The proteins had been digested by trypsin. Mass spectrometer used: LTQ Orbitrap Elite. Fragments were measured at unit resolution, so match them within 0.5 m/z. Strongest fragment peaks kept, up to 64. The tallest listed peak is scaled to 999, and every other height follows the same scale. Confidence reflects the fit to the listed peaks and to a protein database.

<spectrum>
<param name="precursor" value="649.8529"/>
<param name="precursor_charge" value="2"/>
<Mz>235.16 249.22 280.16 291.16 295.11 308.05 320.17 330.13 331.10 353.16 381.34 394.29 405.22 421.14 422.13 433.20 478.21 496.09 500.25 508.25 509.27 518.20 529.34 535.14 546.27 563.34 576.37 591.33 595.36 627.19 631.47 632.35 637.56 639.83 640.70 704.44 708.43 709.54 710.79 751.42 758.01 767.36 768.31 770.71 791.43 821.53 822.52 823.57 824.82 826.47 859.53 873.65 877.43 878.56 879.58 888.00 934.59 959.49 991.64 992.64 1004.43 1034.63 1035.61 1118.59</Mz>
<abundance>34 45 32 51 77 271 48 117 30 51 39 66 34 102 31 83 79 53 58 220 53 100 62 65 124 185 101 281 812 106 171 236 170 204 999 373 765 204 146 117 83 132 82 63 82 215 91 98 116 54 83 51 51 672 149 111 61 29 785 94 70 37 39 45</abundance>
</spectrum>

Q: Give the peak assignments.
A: a2 (280.16) | y2 (295.11) | b2 (308.05) | y3 (394.29) | b3 (421.14) | b3+i (422.13) | b4 (478.21) | y4 (508.25) | y4+i (509.27) | a5 (563.34) | y10(2+) (576.37) | b5 (591.33) | y5 (595.36) | prec-H2O(2+) (640.70) | b6 (704.44) | y6 (708.43) | y6+i (709.54) | b7 (791.43) | y7 (821.53) | y7+i (822.52) | y8 (878.56) | y8+i (879.58) | y9 (991.64) | y9+i (992.64) | b9 (1004.43) | b10 (1118.59)

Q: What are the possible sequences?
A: FC(cam)LGLLSNVNR(+6)
Conf.: 0.99

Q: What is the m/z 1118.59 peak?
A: The ion observed at m/z 1118.59 is b10. It represents the first 10 residues (FCLGLLSNVN), charge 1+.

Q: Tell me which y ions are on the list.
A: y2, y3, y4, y5, y6, y7, y8, y9 and y10.

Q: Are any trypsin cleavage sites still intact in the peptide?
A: None.

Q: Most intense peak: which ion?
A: At m/z 640.70: prec-H2O(2+), corresponding to the whole peptide after loss of water.